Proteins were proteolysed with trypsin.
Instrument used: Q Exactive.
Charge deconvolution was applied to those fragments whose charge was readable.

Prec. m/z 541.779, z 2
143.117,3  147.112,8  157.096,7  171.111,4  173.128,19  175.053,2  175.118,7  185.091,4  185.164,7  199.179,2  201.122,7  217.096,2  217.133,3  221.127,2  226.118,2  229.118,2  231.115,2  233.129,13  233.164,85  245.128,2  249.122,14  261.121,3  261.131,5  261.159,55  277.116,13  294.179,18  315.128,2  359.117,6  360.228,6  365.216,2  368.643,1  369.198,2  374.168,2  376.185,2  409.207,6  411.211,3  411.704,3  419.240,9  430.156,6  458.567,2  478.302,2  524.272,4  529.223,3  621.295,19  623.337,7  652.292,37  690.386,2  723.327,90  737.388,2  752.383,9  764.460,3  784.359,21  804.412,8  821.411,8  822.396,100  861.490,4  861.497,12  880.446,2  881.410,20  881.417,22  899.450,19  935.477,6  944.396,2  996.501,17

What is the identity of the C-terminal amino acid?
Lysine (K)

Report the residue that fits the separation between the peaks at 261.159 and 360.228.
gap=99.069; residue=valine (V); residue mass=99.068

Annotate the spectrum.
y1 at 147.11, y2 at 294.18, y3 at 409.21, y6 at 652.29, y7 at 723.33, y8 at 822.40, y8^2 at 411.70, y9 at 935.48, b2 at 261.16, b3 at 360.23, a2 at 233.16, internal-VA-CO at 143.12, internal-VA at 171.11, internal-AGGE at 315.13, internal-GGED at 359.12

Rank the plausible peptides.
FLVAGGEDFK - 99%

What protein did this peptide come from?
Serine-threonine kinase receptor-associated protein (STRAP, Q9Y3F4), residues 237 to 246.

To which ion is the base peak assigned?
m/z 822.396 is due to y8, that is, the last 8 residues (VAGGEDFK), charge 1+.